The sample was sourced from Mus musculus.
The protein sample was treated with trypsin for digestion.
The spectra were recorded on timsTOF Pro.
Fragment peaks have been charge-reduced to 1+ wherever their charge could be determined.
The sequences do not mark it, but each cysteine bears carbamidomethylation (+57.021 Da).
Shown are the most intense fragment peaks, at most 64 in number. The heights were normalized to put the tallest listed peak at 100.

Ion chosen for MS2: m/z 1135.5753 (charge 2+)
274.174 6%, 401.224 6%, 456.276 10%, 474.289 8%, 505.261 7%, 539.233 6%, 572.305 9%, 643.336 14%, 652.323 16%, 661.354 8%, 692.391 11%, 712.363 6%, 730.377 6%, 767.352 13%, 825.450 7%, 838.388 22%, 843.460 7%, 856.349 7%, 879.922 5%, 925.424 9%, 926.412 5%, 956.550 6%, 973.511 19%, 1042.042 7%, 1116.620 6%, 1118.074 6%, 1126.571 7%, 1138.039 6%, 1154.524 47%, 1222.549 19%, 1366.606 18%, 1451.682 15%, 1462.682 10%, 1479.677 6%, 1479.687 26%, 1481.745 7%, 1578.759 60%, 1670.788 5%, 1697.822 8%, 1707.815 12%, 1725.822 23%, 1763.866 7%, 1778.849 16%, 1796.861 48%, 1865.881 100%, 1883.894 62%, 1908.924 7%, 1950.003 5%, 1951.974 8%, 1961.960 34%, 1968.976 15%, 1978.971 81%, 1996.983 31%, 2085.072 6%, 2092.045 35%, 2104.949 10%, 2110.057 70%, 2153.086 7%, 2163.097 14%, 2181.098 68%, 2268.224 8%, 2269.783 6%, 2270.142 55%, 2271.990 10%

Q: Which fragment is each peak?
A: 274.174 [y3], 474.289 [y5], 692.391 [y7], 1116.620 [y11], 539.233 [b5], 652.323 [b6], 767.352 [b7], 838.388 [b8], 925.424 [b9], 1154.524 [b11], 1366.606 [b13], 1479.687 [b14], 1578.759 [b15], 1725.822 [b16], 1796.861 [b17], 1883.894 [b18], 1996.983 [b19], 2110.057 [b20], 2181.098 [b21], 456.276 [y5-H2O], 1707.815 [b16-H2O], 1778.849 [b17-H2O], 1865.881 [b18-H2O], 1978.971 [b19-H2O], 2092.045 [b20-H2O], 2163.097 [b21-H2O], 1697.822 [a16], 1968.976 [a19], 1126.571 [precursor-H2O++], 2270.142 [precursor], 572.305 [int(PDIVF)]

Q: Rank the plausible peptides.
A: GIHCAIDASQTPDIVFASILAA, confident, 99%

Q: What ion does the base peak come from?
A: m/z 1865.881 is b18-H2O: the first 18 residues (GIHCAIDASQTPDIVFAS), charge 1+ after loss of water.

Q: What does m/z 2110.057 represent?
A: It is b20 at m/z 2110.057: the first 20 residues (GIHCAIDASQTPDIVFASIL), charge 1+.

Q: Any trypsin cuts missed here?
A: It has none.

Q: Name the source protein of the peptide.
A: Adenylate kinase 2, mitochondrial (Ak2, Q9WTP6), residues 205 to 226.